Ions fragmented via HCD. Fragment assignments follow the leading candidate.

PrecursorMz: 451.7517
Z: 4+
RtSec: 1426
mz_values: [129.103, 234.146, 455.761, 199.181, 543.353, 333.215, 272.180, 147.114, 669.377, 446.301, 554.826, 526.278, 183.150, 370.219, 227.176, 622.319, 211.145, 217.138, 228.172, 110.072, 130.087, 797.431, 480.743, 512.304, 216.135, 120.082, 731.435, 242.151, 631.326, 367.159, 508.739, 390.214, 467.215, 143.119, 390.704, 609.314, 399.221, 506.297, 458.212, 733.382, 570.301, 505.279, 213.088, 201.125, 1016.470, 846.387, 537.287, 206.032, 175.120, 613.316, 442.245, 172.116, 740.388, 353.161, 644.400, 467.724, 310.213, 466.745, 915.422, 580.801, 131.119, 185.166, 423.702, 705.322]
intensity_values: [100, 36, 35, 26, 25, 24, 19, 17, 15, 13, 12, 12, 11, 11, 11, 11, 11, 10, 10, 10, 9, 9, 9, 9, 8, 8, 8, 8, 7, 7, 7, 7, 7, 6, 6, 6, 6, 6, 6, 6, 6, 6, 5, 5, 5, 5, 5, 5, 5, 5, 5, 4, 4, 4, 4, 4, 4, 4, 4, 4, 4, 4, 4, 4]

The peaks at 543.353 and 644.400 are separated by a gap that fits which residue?
That is a gap of 101.047, so it matches threonine (T) (residue mass 101.048).

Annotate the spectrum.
147.114 = y1 +K | 234.146 = y2 +S | 333.215 = y3 +V | 446.301 = y4 +L | 543.353 = y5 +P | 272.180 = y5 2+ | 644.400 = y6 +T | 731.435 = y7 +S | 740.388 = y13 2+ | 526.278 = y14 3+ +P | 228.172 = b2 +VK | 480.743 = b8 2+ | 537.287 = b9 2+ +I | 580.801 = b10 2+ +S | 631.326 = b11 2+ +T | 129.103 = y1-H2O | 130.087 = y1-NH3 | 216.135 = y2-H2O | 211.145 = b2-NH3 | 622.319 = b11-H2O 2+ | 310.213 = int PLV | 110.072 = immonium H

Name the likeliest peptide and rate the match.
VKPDVM[+15.9949]HHISTPLVSK - 99%

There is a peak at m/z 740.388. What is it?
The signal at m/z 740.388 corresponds to y13 2+, namely the last 13 residues (DVMHHISTPLVSK), charge 2+.

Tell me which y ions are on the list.
y1, y2, y3, y4, y5, y6, y7, y13 and y14.

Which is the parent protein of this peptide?
E3 ubiquitin-protein ligase pellino homolog 3 (PELI3, Q8N2H9), residues 103 to 118.

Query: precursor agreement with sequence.
Computed m/z 451.7501, giving +3.5 ppm error.